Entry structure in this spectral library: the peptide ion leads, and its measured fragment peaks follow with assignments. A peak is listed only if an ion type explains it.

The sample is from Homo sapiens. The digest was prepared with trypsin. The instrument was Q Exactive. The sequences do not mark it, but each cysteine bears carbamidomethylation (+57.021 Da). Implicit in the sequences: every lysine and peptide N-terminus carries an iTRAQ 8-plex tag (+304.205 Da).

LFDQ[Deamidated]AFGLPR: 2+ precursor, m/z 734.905
(175.119, 85) y(1)
(255.145, 64) y(2)-NH3
(272.172, 41) y(2)
(390.300, 31) a(1)
(418.294, 100) b(1)
(660.383, 47) y(6)
(789.425, 75) y(7)
(904.458, 30) y(8)
(1051.521, 64) y(9)
Estimated probability: 0.99

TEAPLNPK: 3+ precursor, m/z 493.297
(183.149, 23) internal PL-CO
(211.144, 12) internal PL
(274.687, 34) y(2)(2+)
(305.210, 15) cleaved tag
(325.187, 17) internal PLN
(406.257, 15) b(1)
(451.315, 58) y(1)
(507.305, 8) a(2)
(517.290, 10) b(2)-H2O
(535.301, 69) b(2)
(548.367, 64) y(2)
(578.342, 14) a(3)
(588.326, 10) b(3)-H2O
(606.338, 100) b(3)
(703.391, 7) b(4)
(788.479, 6) a(5)
(816.476, 10) b(5)
Estimated probability: 0.99

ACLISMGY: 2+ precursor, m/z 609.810
(104.053, 47) M immonium
(133.043, 10) C(cam) immonium
(136.076, 87) Y immonium
(182.081, 91) y(1)
(191.085, 55) internal SM-CO
(219.079, 16) internal SM
(239.102, 76) y(2)
(376.248, 65) b(1)
(508.280, 10) a(2)
(536.278, 88) b(2)
(621.364, 18) a(3)
(649.359, 100) b(3)
(762.443, 33) b(4)
(831.461, 46) b(5)-H2O
(849.478, 32) b(5)
Estimated probability: 0.99